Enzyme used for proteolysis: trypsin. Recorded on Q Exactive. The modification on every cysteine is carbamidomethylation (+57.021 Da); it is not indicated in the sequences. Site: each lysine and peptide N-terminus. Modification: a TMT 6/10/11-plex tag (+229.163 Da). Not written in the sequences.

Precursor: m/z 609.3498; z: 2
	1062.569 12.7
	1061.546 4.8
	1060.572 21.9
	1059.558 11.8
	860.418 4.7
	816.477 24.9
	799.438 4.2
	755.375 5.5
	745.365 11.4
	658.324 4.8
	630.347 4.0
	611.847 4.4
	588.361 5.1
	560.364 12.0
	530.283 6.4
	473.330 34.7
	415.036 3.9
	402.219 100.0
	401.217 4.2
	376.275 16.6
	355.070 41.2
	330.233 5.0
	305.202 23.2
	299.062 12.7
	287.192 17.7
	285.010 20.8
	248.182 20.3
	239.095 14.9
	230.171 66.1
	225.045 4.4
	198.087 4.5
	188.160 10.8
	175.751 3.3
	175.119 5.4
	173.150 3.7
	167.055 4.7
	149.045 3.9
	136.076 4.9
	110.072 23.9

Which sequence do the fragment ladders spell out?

In neutral form, the 2+ precursor at m/z 609.3498 has a mass of 1216.685 Da.

With water plus a proton (19.018) as the starting point, the y ladder from the C-terminus reads:
y1 376.275: +357.257 = K(+229.16)
y2 473.330: +97.055 = P
y3 560.364: +87.034 = S
y5 816.477: +256.113 = tentatively Q + Q
End of the y ladder to MH+: 401.22 = tentatively D + G, after taking off the terminal +229.16, order unknown

b series, read from the N-terminus, starting from a proton (1.007):
b1 287.192: +286.185 = G with the terminal +229.16
b2 402.219: +115.027 = tentatively D
b3 530.283: +128.064 = Q
b5 745.365: +215.082 = tentatively N + T, or Q + S, order unknown
Gap from the last b ion to MH+ - H2O: 454.32 = tentatively K(+229.16) + P, order unknown

b 530.283 plus y 560.364 differs from the neutral mass plus two protons by 128.05 = Q

Reading, N- to C-terminus: G<gap 115.027>QQSPK (unresolved stretches are given as masses).

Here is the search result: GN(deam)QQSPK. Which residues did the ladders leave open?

115.027 Da is N(deam), whose residues add up to 115.027.
Total: 1216.682 Da calculated, 1216.685 Da from the precursor.

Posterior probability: 0.99
Annotation: 376.275 -> y1 | 473.330 -> y2 | 560.364 -> y3 | 816.477 -> y5 | 287.192 -> b1 | 402.219 -> b2 | 530.283 -> b3 | 745.365 -> b5 | 230.171 -> intact tag